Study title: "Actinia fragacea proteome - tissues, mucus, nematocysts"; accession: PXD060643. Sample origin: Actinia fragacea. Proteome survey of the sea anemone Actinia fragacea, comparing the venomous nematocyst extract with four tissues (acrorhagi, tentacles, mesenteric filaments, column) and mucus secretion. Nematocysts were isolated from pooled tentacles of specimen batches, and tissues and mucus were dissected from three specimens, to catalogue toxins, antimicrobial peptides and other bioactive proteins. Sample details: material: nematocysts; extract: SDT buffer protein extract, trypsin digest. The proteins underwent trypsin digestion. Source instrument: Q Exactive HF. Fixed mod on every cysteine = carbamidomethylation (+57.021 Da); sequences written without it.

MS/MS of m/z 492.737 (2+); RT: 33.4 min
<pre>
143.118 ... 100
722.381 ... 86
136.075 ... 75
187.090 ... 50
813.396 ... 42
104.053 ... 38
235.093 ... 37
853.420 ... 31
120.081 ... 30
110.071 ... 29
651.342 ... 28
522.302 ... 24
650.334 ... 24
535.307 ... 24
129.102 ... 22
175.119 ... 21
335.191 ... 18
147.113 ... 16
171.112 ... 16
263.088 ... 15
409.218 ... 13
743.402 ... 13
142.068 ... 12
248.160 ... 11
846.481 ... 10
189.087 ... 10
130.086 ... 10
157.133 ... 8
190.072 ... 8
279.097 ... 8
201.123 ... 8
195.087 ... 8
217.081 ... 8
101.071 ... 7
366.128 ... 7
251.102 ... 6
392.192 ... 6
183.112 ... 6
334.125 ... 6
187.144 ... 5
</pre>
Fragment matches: 104.05 (imm M); 136.08 (imm Y); 175.12 (y1); 235.09 (a2); 263.09 (b2); 334.13 (b3); 392.19 (y3-NH3); 409.22 (y3); 522.30 (y4); 651.34 (y5); 722.38 (y6); 853.42 (y7)
Possible peptides:
* MMAEIYAR - secure
Chemical formula: C42H69N11O12S2
Protein match: cathepsin X (LOC116298646, A0A6P8I3A7)
Residues: 196-203
Measured neutral mass: 983.459 Da
Order taken from the database: Y6-A7